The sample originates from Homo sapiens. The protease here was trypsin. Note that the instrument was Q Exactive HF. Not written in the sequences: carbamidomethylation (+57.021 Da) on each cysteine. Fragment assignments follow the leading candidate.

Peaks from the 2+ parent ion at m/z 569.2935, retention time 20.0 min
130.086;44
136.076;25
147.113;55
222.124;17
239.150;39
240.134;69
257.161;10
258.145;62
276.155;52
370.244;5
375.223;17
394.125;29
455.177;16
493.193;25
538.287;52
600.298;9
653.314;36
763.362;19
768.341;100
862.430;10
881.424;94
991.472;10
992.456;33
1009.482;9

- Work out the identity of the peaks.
  147.113: y1 +K
276.155: y2 +E
375.223: y3 +V
538.287: y4 +Y
653.314: y5 +D
768.341: y6 +N(+0.98)
881.424: y7 +I
1009.482: y8 +Q
257.161: b2 +KQ
370.244: b3 +I
600.298: b5 +N(+0.98)D
763.362: b6 +Y
862.430: b7 +V
991.472: b8 +E
130.086: y1-NH3
258.145: y2-H2O
992.456: y8-NH3
239.150: b2-H2O
240.134: b2-NH3
394.125: internal N(+0.98)DY
493.193: internal N(+0.98)DYV
136.076: immonium Y

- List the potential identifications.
  KQIN(+0.98)DYVEK - 99%

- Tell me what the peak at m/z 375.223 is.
  The ion y3 accounts for m/z 375.223: the last 3 residues (VEK), charge 1+.

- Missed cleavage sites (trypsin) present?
  Missed cleavages: 1; C-terminal to K1.

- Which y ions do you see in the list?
  y1, y2, y3, y4, y5, y6, y7 and y8.

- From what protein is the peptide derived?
  Alpha-1-antitrypsin (SERPINA1, P01009), residues 179 to 187.